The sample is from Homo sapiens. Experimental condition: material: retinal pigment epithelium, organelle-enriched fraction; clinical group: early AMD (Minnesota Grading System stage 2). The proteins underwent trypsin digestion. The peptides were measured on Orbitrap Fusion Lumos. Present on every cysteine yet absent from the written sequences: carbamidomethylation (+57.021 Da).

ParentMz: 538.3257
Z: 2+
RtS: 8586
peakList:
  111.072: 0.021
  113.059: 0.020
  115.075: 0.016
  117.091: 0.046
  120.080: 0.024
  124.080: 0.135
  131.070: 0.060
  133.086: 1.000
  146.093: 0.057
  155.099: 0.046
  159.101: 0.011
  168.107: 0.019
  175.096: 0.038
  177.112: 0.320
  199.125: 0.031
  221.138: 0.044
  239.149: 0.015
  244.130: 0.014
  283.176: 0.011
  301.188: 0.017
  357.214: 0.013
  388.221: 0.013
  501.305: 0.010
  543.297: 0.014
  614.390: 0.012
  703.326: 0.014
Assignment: DKITTRTLK
Probability: 85%
Mods: none | Chemical formula: C46H86N14O15 | Monoisotopic mass: 1074.6397 Da | Explained intensity: 2% | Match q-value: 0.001 | Species: Homo sapiens
Labelled peaks: 244.130: b2, 301.188: y5-NH3++, 357.214: b3